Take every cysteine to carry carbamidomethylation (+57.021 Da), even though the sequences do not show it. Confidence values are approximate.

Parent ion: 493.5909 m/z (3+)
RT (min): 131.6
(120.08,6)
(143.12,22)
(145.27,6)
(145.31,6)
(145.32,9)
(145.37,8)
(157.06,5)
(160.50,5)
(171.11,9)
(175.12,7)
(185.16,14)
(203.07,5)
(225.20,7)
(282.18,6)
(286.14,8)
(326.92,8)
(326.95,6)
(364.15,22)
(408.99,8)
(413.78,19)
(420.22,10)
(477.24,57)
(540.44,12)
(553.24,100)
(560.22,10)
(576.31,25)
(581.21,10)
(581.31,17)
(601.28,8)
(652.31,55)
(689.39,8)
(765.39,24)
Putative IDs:
1) SDIGEVILVGGM[Dioxidation]TR, probability 40%
Fragment ions:
(120.08,6) "?"
(143.12,22) "?"
(145.27,6) "?"
(145.31,6) "?"
(145.32,9) "?"
(145.37,8) "?"
(157.06,5) "?"
(160.50,5) "?"
(171.11,9) "?"
(175.12,7) "y1"
(185.16,14) "?"
(203.07,5) "b2"
(225.20,7) "?"
(282.18,6) "?"
(286.14,8) "int DIG"
(326.92,8) "?"
(326.95,6) "?"
(364.15,22) "?"
(408.99,8) "?"
(413.78,19) "?"
(420.22,10) "?"
(477.24,57) "?"
(540.44,12) "?"
(553.24,100) "y5"
(560.22,10) "?"
(576.31,25) "?"
(581.21,10) "?"
(581.31,17) "?"
(601.28,8) "b6"
(652.31,55) "y6"
(689.39,8) "?"
(765.39,24) "y7"

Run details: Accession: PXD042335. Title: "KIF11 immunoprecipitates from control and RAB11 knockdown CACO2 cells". Organism(s): Homo sapiens. Recorded for this sample: strain: Caco2; material: cell lysate immunoprecipitate; genotype: RAB11 knockdown; treatment: anti-KIF11 immunoprecipitation. Proteins were digested with trypsin. MS2 spectra: HCD, acquired on Q Exactive HF.